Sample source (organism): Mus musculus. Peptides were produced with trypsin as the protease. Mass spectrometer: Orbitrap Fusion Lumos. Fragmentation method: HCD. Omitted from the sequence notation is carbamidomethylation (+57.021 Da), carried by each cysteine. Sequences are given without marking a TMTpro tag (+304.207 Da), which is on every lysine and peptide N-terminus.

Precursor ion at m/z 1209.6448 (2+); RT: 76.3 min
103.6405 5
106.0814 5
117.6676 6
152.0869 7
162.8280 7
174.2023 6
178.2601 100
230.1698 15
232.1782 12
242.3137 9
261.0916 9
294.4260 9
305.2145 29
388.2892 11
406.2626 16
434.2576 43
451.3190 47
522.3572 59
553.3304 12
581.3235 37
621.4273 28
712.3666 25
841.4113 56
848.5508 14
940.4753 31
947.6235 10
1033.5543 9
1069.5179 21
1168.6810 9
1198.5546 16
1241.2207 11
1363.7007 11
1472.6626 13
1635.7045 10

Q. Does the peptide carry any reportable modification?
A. Modifications to report: none.

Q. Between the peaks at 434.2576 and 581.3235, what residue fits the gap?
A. Spacing 147.0659 -> phenylalanine (F), residue mass 147.0684.

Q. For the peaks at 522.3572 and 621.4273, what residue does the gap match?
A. A residue mass of 99.0684, that of valine (V), matches the observed gap of 99.0701.

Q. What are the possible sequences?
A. EFMEVEEGTDVNIVAK
Posterior probability: 0.99
Close rivals: none

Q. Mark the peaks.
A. int(ME) 261.0916; cleaved tag 305.2145; a_1 406.2626; b_1 434.2576; y_1 451.3190; y_2 522.3572; a_2 553.3304; b_2 581.3235; y_3 621.4273; b_3 712.3666; b_4 841.4113; y_5 848.5508; b_5 940.4753; y_6 947.6235; b_6 1069.5179; b_7 1198.5546